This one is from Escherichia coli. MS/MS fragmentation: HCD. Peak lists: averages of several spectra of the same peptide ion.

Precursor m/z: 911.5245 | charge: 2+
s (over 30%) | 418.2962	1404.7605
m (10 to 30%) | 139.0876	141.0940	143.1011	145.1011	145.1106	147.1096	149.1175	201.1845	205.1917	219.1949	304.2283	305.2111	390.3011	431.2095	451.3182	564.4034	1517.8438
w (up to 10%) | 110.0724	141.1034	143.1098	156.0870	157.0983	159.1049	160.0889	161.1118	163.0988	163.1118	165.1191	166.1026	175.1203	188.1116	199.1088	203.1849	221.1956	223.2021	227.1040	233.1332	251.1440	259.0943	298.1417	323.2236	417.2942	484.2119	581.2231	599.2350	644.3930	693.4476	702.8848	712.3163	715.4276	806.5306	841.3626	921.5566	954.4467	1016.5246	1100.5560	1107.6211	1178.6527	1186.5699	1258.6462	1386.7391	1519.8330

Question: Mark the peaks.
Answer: b1 = 418.2962, y10 = 1404.7605, tag ion = 305.2111, y1 = 451.3182, a1 = 390.3011, y2 = 564.4034, y4 = 806.5306, PEAGED internal = 599.2350, y3 = 693.4476, b7 = 1016.5246, PEA internal = 298.1417, y8 = 1178.6527, b3 = 644.3930, y7 = 1107.6211, y5 = 921.5566, b9 = 1258.6462, PEAGE internal = 484.2119, y10++ = 702.8848, y10-H2O = 1386.7391, b4 = 715.4276

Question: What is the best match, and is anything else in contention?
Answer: [iTRAQ8plex]-LPEAGEDLELK[iTRAQ8plex] (firm, 99%)

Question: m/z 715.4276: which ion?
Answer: The peak at m/z 715.4276 comes from b4, that is, the first 4 residues (LPEA), charge 1+.

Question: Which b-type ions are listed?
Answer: b1, b3, b4, b7 and b9.

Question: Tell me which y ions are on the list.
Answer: y1, y2, y3, y4, y5, y7, y8 and y10.

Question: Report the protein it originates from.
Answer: tRNA-modifying protein YgfZ (ygfZ, P0ADE8), residues 258 to 268.